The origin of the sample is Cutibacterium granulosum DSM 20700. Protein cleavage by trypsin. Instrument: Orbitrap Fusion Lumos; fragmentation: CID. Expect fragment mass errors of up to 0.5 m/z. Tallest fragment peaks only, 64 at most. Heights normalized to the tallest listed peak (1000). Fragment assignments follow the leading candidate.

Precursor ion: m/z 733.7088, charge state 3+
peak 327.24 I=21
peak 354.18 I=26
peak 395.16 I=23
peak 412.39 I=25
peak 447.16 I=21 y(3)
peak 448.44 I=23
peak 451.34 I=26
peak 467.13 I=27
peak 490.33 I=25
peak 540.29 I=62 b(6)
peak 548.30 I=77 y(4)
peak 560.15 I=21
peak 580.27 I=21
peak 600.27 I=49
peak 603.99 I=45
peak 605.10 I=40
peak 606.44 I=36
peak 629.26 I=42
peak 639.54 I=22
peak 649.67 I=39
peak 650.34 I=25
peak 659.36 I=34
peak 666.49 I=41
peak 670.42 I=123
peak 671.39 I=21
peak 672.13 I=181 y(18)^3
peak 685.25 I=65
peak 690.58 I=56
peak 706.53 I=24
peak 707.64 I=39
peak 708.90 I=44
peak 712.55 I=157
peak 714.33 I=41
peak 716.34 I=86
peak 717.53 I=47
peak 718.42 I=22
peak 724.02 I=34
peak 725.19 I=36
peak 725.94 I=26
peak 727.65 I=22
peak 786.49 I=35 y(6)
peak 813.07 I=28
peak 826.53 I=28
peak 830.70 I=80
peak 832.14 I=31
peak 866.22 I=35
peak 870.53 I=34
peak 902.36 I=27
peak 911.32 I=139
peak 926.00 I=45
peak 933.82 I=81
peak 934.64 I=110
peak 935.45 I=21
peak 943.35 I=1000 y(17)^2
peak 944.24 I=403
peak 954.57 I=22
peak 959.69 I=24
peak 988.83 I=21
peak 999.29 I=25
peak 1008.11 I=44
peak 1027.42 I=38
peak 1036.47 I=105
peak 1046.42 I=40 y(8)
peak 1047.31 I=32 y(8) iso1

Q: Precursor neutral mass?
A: Multiplying (m/z − 1.00728) by 3 gives a neutral mass of 2198.105 Da.

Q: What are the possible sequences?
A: SVKPGAPQGMSLLM(+15.99)THTYHK
How sure: very high

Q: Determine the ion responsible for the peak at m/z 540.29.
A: Assignment for m/z 540.29: b(6), i.e. the first 6 residues (SVKPGA), charge 1+.

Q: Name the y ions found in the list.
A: y3, y4, y6, y8, y17 and y18.